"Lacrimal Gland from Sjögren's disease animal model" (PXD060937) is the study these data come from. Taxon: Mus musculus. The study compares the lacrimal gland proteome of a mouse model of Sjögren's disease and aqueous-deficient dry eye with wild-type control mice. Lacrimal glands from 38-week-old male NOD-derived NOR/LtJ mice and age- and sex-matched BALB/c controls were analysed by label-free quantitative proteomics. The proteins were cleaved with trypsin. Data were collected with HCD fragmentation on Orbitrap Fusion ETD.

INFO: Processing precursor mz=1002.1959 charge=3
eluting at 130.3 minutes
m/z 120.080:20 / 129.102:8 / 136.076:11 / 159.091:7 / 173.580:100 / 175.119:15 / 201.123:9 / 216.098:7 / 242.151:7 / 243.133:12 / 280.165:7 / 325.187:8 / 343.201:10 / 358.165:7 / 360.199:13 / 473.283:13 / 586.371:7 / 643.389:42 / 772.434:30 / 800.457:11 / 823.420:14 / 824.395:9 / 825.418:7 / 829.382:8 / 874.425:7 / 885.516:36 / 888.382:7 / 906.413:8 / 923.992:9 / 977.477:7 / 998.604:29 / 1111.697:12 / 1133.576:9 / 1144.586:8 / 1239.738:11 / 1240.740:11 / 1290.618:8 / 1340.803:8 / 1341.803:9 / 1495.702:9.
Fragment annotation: y1 +R at 175.119 | y3 +NA at 360.199 | y4 +I at 473.283 | y5 +L at 586.371 | y6 +G at 643.389 | y7 +E at 772.434 | y8 +L at 885.516 | y9 +I at 998.604 | y10 +L at 1111.697 | y11 +Q at 1239.738 | y12 +T at 1340.803 | b9-NH3 at 906.413 | b13-NH3 at 1290.618 | internal TV at 201.123 | internal NT at 216.098 | internal QL at 242.151 | internal LE at 243.133 | internal LTQ-H2O at 325.187 | internal LTQ at 343.201 | immonium F at 120.080 | y11 isotope at 1240.740 | y12 isotope at 1341.803
Suggested sequence: M(+15.99)AAAFNTTVAALEDELTQLILEGLINAR (good, 90%)
Mods: oxidation on M1; Calculated monoisotopic mass: 3003.5587 Da; Intensity explained: 57%; Source protein: COP9 signalosome complex subunit 1 (Gps1, Q99LD4); Protein positions: 369-396; Neutral mass: 3003.566 Da; Order not fixed by the main ion series: M1-L16, N26-A27